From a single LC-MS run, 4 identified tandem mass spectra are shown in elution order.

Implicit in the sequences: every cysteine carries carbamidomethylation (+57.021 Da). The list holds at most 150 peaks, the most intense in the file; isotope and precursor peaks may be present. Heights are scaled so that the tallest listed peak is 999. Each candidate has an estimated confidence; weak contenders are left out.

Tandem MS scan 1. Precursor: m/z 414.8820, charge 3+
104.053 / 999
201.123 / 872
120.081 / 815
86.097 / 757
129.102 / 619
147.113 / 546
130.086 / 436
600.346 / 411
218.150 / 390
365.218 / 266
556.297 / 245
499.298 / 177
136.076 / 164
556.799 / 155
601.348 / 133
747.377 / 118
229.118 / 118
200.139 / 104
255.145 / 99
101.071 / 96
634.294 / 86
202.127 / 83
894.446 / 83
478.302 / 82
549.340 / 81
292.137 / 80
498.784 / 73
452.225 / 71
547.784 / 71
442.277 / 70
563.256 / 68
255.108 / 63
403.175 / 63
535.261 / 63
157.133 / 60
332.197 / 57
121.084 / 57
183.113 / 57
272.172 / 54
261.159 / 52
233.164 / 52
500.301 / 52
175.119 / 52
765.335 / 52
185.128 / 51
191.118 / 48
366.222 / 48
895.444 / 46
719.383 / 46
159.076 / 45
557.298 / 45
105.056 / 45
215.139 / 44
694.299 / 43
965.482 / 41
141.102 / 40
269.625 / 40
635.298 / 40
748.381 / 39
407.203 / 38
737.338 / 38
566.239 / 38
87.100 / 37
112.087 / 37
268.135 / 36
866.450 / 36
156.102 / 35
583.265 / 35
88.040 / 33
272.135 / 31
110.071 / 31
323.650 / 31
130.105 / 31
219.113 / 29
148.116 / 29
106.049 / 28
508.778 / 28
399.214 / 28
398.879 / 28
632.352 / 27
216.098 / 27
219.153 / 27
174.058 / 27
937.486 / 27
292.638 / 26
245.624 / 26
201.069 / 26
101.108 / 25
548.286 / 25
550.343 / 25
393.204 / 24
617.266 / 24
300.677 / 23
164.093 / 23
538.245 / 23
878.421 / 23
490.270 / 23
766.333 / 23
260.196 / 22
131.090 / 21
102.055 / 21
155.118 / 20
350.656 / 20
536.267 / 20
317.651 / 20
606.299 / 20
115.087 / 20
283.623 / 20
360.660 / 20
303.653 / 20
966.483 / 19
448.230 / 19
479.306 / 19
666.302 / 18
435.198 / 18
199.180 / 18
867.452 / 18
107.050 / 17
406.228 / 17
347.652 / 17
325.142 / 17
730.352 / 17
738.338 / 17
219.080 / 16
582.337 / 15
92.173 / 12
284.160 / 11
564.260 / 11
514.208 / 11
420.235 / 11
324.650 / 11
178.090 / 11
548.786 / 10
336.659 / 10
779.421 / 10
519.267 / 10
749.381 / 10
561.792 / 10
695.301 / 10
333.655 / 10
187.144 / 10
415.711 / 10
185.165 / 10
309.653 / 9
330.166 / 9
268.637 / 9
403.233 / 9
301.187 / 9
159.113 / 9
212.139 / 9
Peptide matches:
#1 MDRYQALFAK	0.99
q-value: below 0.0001
Protein: Tryptophan synthase alpha chain (trpA, B6EJA2)
Protein positions: 1-10
Organism: Aliivibrio salmonicida
Measured neutral mass: 1241.624 Da
Interpreted peaks: 104.053 (imm M) | 201.123 (y(2)-NH3) | 120.081 (imm F) | 86.097 (imm L/I) | 129.102 (y(1)-H2O) | 147.113 (y(1)) | 130.086 (y(1)-NH3) | 218.150 (y(2)) | 365.218 (y(3)) | 556.297 (y(9)++) | 136.076 (imm Y) | 556.799 (y(9)++ M+1) | 200.139 (y(2)-H2O) | 101.071 (imm Q) | 202.127 (y(2)-NH3 M+1) | 478.302 (y(4)) | 549.340 (y(5)) | 498.784 (y(8)++) | 547.784 (y(9)-NH3++) | 563.256 (DRYQ internal) | 403.175 (b(3)) | 157.133 (AL-CO internal) | 332.197 (ALF internal) | 121.084 (imm F M+1) | 183.113 (y(3)++) | 261.159 (LF internal) | 233.164 (LF-CO internal) | 765.335 (b(6)) | 185.128 (AL internal) | 191.118 (FA-CO internal) | 366.222 (y(3) M+1) | 557.298 (y(9)++ M+2) | 105.056 (imm M M+1) | 694.299 (b(5)) | 737.338 (a(6)) | 566.239 (b(4)) | 87.100 (imm L/I M+1) | 112.087 (imm R-NH3) | 88.040 (imm D) | 272.135 (DR internal) | 130.105 (y(1)-H2O M+1) | 219.113 (FA internal) | 148.116 (y(1) M+1) | 219.153 (y(2) M+1) | 101.108 (imm K) | 548.286 (y(9)-NH3++ M+1) | 550.343 (y(5) M+1) | 538.245 (a(4)) | 878.421 (b(7)) | 490.270 (y(8)-NH3++) | 766.333 (b(6) M+1) | 131.090 (y(1)-NH3 M+1) | 283.623 (b(4)++) | 448.230 (RYQ internal) | 479.306 (y(4) M+1) | 666.302 (a(5)) | 435.198 (DRY internal) | 347.652 (b(5)++) | 738.338 (a(6) M+1) | 219.080 (a(2)) | 564.260 (DRYQ internal M+1) | 548.786 (y(9)-NH3++ M+2) | 519.267 (RYQA internal) | 695.301 (b(5) M+1) | 403.233 (ALFA internal)

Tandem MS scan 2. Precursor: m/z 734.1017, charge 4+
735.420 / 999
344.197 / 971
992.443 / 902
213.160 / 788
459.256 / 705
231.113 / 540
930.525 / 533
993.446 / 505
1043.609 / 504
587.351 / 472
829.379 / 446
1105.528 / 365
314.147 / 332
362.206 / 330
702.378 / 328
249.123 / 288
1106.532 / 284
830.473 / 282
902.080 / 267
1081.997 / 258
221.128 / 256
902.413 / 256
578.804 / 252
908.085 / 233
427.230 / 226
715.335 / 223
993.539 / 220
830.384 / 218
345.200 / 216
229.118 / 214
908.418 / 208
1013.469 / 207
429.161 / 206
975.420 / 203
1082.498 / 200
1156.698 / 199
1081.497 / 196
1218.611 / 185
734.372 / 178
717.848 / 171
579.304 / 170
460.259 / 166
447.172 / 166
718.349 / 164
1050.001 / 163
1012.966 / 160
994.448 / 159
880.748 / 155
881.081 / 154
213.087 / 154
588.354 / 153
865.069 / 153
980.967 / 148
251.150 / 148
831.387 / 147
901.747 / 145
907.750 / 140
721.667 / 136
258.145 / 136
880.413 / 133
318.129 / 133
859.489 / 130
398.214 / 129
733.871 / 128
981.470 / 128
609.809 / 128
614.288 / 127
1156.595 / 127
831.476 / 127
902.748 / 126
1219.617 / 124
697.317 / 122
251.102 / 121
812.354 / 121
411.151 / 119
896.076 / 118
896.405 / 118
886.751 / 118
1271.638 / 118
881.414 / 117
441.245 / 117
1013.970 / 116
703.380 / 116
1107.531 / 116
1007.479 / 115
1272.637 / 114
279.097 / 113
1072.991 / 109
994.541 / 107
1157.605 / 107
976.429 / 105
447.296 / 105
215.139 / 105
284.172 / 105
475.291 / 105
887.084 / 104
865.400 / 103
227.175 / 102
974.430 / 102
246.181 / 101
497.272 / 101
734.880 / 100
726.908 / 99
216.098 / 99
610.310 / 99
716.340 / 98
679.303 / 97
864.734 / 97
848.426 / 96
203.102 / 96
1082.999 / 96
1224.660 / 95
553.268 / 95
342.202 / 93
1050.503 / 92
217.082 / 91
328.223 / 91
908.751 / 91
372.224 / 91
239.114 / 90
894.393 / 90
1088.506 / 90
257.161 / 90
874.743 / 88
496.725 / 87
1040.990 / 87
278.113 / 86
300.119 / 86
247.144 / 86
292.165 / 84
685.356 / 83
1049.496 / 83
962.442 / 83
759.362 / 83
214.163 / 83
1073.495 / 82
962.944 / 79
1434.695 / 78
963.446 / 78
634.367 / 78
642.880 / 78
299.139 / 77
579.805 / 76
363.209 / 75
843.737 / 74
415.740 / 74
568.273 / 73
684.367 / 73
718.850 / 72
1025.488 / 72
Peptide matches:
#1 IVETTDIHTNLM[Oxidation]DYDYYKDKPSQK	0.99
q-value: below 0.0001
Protein: 2',3'-cyclic-nucleotide 2'-phosphodiesterase/3'-nucleotidase (cpdB, B6ELP1)
Protein positions: 39-62
Organism: Aliivibrio salmonicida
Measured neutral mass: 2932.378 Da
Interpreted peaks: 344.197 (y(3)-H2O) | 213.160 (b(2)) | 459.256 (y(4)) | 587.351 (y(5)) | 362.206 (y(3)) | 702.378 (y(6)) | 830.473 (y(7)) | 1081.997 (y(17)++ M+1) | 221.128 (y(4)-H2O++) | 578.804 (y(9)++) | 908.085 (y(22)+++ M+1) | 993.539 (y(8)) | 345.200 (y(3)-H2O M+1) | 908.418 (y(22)+++ M+2) | 1013.469 (y(16)++ M+1) | 1082.498 (y(17)++ M+2) | 1081.497 (y(17)++) | 717.848 (y(11)++) | 579.304 (y(9)++ M+1) | 460.259 (y(4) M+1) | 447.172 (ETTD internal) | 718.349 (y(11)++ M+1) | 1050.001 (y(17)-CH4SO++ M+1) | 1012.966 (y(16)++) | 588.354 (y(5) M+1) | 865.069 (y(21)+++ M+1) | 980.967 (y(16)-CH4SO++) | 907.750 (y(22)+++) | 258.145 (y(2)-NH3) | 318.129 (TTD internal) | 981.470 (y(16)-CH4SO++ M+1) | 1156.595 (y(9)) | 831.476 (y(7) M+1) | 1271.638 (y(10)) | 441.245 (y(4)-H2O) | 1013.970 (y(16)++ M+2) | 703.380 (y(6) M+1) | 1272.637 (y(10) M+1) | 1072.991 (y(17)-NH3++) | 994.541 (y(8) M+1) | 1157.605 (y(9) M+1) | 865.400 (y(21)+++ M+2) | 497.272 (y(8)++) | 864.734 (y(21)+++) | 1082.999 (y(17)++ M+3) | 342.202 (b(3)) | 1050.503 (y(17)-CH4SO++ M+2) | 908.751 (y(22)+++ M+3) | 372.224 (KDK internal) | 257.161 (y(2)-H2O) | 300.119 (TTD-H2O internal) | 685.356 (y(6)-NH3) | 1049.496 (y(17)-CH4SO++) | 962.442 (y(15)++) | 214.163 (b(2) M+1) | 1073.495 (y(17)-NH3++ M+1) | 962.944 (y(15)++ M+1) | 1434.695 (y(11)) | 963.446 (y(15)++ M+2) | 579.805 (y(9)++ M+2) | 363.209 (y(3) M+1) | 415.740 (y(7)++) | 684.367 (y(6)-H2O) | 718.850 (y(11)++ M+2)

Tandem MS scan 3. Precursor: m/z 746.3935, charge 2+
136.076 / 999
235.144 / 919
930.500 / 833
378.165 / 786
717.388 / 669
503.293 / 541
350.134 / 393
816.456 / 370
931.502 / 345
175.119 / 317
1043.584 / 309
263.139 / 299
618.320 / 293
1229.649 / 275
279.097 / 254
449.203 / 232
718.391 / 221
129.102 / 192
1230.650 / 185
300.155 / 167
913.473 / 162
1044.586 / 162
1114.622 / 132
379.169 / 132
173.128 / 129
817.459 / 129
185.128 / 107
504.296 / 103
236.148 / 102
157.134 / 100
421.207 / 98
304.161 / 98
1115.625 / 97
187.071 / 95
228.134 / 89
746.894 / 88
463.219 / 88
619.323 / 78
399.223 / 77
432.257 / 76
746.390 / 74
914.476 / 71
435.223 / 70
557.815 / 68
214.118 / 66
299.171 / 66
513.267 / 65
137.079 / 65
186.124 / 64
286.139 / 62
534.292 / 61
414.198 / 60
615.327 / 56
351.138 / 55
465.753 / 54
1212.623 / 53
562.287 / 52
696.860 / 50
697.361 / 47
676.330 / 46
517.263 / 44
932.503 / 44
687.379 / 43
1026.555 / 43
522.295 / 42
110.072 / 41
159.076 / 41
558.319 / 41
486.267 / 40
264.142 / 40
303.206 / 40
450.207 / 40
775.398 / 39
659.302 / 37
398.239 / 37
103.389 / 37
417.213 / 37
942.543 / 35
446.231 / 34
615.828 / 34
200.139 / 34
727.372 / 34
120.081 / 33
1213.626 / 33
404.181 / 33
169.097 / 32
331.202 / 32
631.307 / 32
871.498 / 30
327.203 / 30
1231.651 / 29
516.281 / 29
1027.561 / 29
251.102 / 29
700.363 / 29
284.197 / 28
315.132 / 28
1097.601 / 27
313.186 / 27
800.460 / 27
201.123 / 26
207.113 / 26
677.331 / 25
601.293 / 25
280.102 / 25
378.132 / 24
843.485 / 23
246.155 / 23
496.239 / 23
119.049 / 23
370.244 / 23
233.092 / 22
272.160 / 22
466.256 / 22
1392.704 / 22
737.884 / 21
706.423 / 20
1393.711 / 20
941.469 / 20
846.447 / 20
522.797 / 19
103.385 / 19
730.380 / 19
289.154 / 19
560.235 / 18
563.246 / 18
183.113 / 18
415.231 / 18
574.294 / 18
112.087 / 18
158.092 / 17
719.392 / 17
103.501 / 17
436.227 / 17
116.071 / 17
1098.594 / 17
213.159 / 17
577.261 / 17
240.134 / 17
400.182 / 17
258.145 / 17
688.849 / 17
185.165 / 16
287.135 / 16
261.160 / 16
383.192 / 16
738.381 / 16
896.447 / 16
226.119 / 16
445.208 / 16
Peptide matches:
#1 VYDALNVVDAKER	0.99
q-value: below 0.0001
Protein: ATP synthase subunit beta (atpD, B6EHG4)
Protein positions: 26-38
Organism: Aliivibrio salmonicida
Measured neutral mass: 1490.772 Da
Interpreted peaks: 136.076 (imm Y) | 235.144 (a(2)) | 930.500 (y(8)) | 378.165 (b(3)) | 717.388 (y(6)) | 503.293 (y(4)) | 350.134 (YDA internal) | 816.456 (y(7)) | 931.502 (y(8) M+1) | 175.119 (y(1)) | 1043.584 (y(9)) | 263.139 (b(2)) | 618.320 (y(5)) | 1229.649 (y(11)) | 279.097 (YD internal) | 449.203 (b(4)) | 718.391 (y(6) M+1) | 1230.650 (y(11) M+1) | 300.155 (DAL internal) | 913.473 (y(8)-NH3) | 1044.586 (y(9) M+1) | 1114.622 (y(10)) | 379.169 (b(3) M+1) | 817.459 (y(7) M+1) | 185.128 (AL internal) | 504.296 (y(4) M+1) | 236.148 (a(2) M+1) | 157.134 (AL-CO internal) | 421.207 (a(4)) | 304.161 (y(2)) | 1115.625 (y(10) M+1) | 187.071 (DA internal) | 228.134 (LN internal) | 746.894 (p++ M+1) | 463.219 (YDAL internal) | 619.323 (y(5) M+1) | 432.257 (y(3)) | 746.390 (p++) | 914.476 (y(8)-NH3 M+1) | 557.815 (y(10)++) | 214.118 (NV internal) | 299.171 (ALN internal) | 137.079 (imm Y M+1) | 186.124 (NV-CO internal) | 286.139 (VDA internal) | 534.292 (a(5)) | 414.198 (DALN internal) | 615.327 (y(11)++) | 351.138 (YDA internal M+1) | 465.753 (y(8)++) | 1212.623 (y(11)-NH3) | 562.287 (b(5)) | 696.860 (y(12)++) | 697.361 (y(12)++ M+1) | 676.330 (b(6)) | 932.503 (y(8) M+2) | 1026.555 (y(9)-NH3) | 522.295 (y(9)++) | 159.076 (DA-CO internal) | 558.319 (y(10)++ M+1) | 486.267 (y(4)-NH3) | 264.142 (b(2) M+1) | 450.207 (b(4) M+1) | 775.398 (b(7)) | 659.302 (b(6)-NH3) | 398.239 (ALNV internal) | 615.828 (y(11)++ M+1) | 200.139 (AK internal) | 1213.626 (y(11)-NH3 M+1) | 327.203 (LNV internal) | 1231.651 (y(11) M+2) | 1027.561 (y(9)-NH3 M+1) | 251.102 (YD-CO internal) | 700.363 (y(6)-NH3) | 1097.601 (y(10)-NH3) | 313.186 (NVV internal) | 677.331 (b(6) M+1) | 601.293 (y(5)-NH3) | 280.102 (YD internal M+1) | 466.256 (y(8)++ M+1) | 1392.704 (y(12)) | 737.884 (p-NH3++) | 1393.711 (y(12) M+1) | 522.797 (y(9)++ M+1) | 415.231 (y(3)-NH3) | 112.087 (imm R-NH3) | 158.092 (y(1)-NH3) | 719.392 (y(6) M+2) | 240.134 (KE-H2O internal) | 258.145 (KE internal) | 287.135 (y(2)-NH3) | 738.381 (p-NH3++ M+1)

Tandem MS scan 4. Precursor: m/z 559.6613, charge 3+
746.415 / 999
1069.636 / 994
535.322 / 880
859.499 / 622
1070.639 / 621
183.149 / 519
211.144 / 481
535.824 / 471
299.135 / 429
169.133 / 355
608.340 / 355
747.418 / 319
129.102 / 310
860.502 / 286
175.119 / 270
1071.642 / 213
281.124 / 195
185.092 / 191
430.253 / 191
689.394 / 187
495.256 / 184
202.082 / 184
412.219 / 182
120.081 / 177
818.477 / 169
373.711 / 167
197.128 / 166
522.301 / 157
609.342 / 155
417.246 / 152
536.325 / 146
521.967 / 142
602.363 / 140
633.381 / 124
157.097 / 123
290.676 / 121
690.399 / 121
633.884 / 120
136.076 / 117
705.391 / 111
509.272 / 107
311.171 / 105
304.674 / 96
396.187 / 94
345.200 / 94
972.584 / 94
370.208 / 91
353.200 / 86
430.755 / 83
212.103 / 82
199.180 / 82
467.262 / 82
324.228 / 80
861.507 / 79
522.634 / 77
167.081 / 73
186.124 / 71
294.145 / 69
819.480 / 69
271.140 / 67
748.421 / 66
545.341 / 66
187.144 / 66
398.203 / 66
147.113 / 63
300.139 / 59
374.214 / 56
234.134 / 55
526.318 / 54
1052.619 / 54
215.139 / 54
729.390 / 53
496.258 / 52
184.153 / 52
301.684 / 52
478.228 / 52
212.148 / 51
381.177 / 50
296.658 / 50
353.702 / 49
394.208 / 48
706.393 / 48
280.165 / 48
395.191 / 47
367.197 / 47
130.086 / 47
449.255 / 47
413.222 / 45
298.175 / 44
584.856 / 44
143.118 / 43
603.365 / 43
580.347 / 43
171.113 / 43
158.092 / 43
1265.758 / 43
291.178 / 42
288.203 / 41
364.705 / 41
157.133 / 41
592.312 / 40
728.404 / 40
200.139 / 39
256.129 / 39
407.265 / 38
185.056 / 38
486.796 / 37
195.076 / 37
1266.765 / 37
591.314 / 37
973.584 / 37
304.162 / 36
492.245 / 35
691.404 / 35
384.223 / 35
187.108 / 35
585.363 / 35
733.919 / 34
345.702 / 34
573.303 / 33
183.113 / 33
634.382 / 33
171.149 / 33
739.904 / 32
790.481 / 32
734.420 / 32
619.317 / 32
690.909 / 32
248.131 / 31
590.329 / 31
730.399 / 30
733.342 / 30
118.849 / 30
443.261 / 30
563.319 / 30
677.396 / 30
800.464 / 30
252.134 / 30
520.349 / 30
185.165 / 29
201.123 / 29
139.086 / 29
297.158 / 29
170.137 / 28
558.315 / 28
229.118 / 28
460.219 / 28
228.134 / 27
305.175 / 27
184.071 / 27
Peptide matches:
#1 LPSNPVPIIGSGKIER	0.85
#2 PLSNPVPIIGSGKIER	0.10
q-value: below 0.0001
Protein: Aldo/keto reductase (VSAL_II0467, B6ER90)
Protein positions: 256-271
Organism: Aliivibrio salmonicida
Measured neutral mass: 1675.962 Da
Interpreted peaks, assuming the first: 746.415 (y(7)) | 1069.636 (y(10)) | 535.322 (y(10)++) | 859.499 (y(8)) | 1070.639 (y(10) M+1) | 183.149 (a(2)) | 211.144 (b(2)) | 535.824 (y(10)++ M+1) | 299.135 (PSN internal) | 169.133 (PV-CO internal) | 608.340 (b(6)) | 747.418 (y(7) M+1) | 860.502 (y(8) M+1) | 175.119 (y(1)) | 1071.642 (y(10) M+2) | 281.124 (PSN-H2O internal) | 185.092 (PS internal) | 430.253 (y(8)++) | 689.394 (y(6)) | 495.256 (PSNPV internal) | 202.082 (SN internal) | 412.219 (b(4)) | 818.477 (b(8)) | 373.711 (y(7)++) | 197.128 (PV internal) | 522.301 (y(15)+++ M+1) | 609.342 (b(6) M+1) | 417.246 (y(3)) | 536.325 (y(10)++ M+2) | 521.967 (y(15)+++) | 602.363 (y(5)) | 633.381 (y(12)++) | 157.097 (PS-CO internal) | 690.399 (y(6) M+1) | 633.884 (y(12)++ M+1) | 705.391 (b(7)) | 509.272 (b(5)) | 311.171 (NPV internal) | 396.187 (PSNP internal) | 345.200 (y(6)++) | 972.584 (y(9)) | 430.755 (y(8)++ M+1) | 212.103 (NP internal) | 324.228 (PII internal) | 861.507 (y(8) M+2) | 522.634 (y(15)+++ M+2) | 167.081 (PS-H2O internal) | 186.124 (GK internal) | 819.480 (b(8) M+1) | 748.421 (y(7) M+2) | 545.341 (y(4)) | 398.203 (SNPV internal) | 300.139 (PSN internal M+1) | 374.214 (y(7)++ M+1) | 526.318 (y(10)-H2O++) | 1052.619 (y(10)-NH3) | 729.390 (y(7)-NH3) | 496.258 (PSNPV internal M+1) | 184.153 (a(2) M+1) | 301.684 (y(5)++) | 212.148 (b(2) M+1) | 394.208 (b(4)-H2O) | 706.393 (b(7) M+1) | 280.165 (b(3)-H2O) | 395.191 (b(4)-NH3) | 413.222 (b(4) M+1) | 298.175 (b(3)) | 584.856 (y(11)++) | 143.118 (IG-CO internal) | 603.365 (y(5) M+1) | 580.347 (a(6)) | 171.113 (IG internal) | 158.092 (y(1)-NH3) | 1265.758 (y(12)) | 364.705 (y(7)-H2O++) | 592.312 (PSNPVP internal) | 728.404 (y(7)-H2O) | 407.265 (PVPI internal) | 486.796 (y(9)++) | 1266.765 (y(12) M+1) | 591.314 (b(6)-NH3) | 973.584 (y(9) M+1) | 304.162 (y(2)) | 492.245 (b(5)-NH3) | 691.404 (y(6) M+2) | 384.223 (a(4)) | 585.363 (y(11)++ M+1) | 733.919 (y(14)++) | 345.702 (y(6)++ M+1) | 634.382 (y(12)++ M+2) | 790.481 (a(8)) | 734.420 (y(14)++ M+1) | 590.329 (b(6)-H2O) | 730.399 (y(7)-NH3 M+1) | 677.396 (a(7)) | 800.464 (b(8)-H2O) | 520.349 (PVPII internal) | 170.137 (PV-CO internal M+1) | 184.071 (SN-H2O internal)

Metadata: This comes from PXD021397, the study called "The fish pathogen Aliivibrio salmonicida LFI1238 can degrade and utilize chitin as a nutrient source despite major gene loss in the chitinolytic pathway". The sample originates from Aliivibrio salmonicida LFI1238. Sample conditions: strain: LFI1238; medium: minimal medium with 1% beta-chitin as sole carbon source; time: mid-exponential phase. The digesting enzyme was trypsin. How were the spectra acquired? On Q Exactive, using HCD.